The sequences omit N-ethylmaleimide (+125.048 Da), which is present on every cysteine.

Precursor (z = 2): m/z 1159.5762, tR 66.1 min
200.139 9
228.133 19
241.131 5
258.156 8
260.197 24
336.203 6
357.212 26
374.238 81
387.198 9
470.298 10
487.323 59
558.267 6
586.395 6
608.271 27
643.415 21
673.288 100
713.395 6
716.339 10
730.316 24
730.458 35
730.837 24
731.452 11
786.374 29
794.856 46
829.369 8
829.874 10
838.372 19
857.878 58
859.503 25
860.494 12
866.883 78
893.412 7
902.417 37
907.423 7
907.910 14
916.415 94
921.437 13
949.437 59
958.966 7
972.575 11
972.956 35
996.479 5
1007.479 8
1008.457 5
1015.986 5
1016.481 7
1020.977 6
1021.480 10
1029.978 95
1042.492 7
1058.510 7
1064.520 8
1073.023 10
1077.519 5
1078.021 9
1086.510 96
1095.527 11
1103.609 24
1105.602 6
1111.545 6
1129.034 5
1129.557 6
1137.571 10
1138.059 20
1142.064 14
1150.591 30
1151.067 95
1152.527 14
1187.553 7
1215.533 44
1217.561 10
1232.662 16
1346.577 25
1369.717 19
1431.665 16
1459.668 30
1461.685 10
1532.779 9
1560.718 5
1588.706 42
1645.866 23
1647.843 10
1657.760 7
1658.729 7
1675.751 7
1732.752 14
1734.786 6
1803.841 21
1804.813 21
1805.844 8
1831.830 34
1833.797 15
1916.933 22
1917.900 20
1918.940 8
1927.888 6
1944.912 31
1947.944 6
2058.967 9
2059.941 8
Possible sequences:
* TREGNDLYHEMIESGVINLK	99%
Modified residues: none
Molecular formula: C99H160N28O34S
Matched intensity: 74%
Bond coverage: 16 of 19
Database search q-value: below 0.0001
Fragment ions: 200.14: int(IN-CO), 228.13: int(IN), 241.13: b2-NH3, 258.16: b2, 260.20: y2, 357.21: y3-NH3, 374.24: y3, 387.20: b3, 470.30: y4-NH3, 487.32: y4, 558.27: b5, 586.40: y5, 608.27: b10²⁺, 643.42: y6, 673.29: b6, 786.37: b7, 794.86: b13²⁺, 829.37: b14-H2O²⁺, 829.87: b14-H2O²⁺ M+1, 838.37: b14²⁺, 857.88: b15-H2O²⁺, 866.88: b15²⁺, 907.42: b16-H2O²⁺, 907.91: b16-NH3²⁺, 916.42: b16²⁺, 921.44: a8, 949.44: b8, 972.58: y9, 972.96: b17²⁺, 1020.98: b18-H2O²⁺, 1021.48: b18-NH3²⁺, 1029.98: b18²⁺, 1077.52: b19-H2O²⁺, 1078.02: b19-NH3²⁺, 1086.51: b9, 1103.61: y10, 1151.07: parent-NH3²⁺, 1215.53: b10, 1232.66: y11, 1346.58: b11, 1369.72: y12, 1431.67: a12, 1459.67: b12, 1532.78: y13, 1560.72: a13, 1588.71: b13, 1645.87: y14, 1658.73: b14-NH3, 1675.75: b14, 1732.75: b15, 1803.84: a16, 1831.83: b16, 1927.89: b17-NH3, 1944.91: b17, 2058.97: b18

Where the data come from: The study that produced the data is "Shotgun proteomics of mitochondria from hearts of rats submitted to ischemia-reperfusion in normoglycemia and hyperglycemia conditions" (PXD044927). This sample is of Rattus norvegicus origin. Experimental condition: material: cardiac mitochondria; treatment: ex vivo ischemia-reperfusion; medium: hyperglycemic Krebs-Henseleit buffer. The digestion used trypsin. Recorded on Q Exactive HF.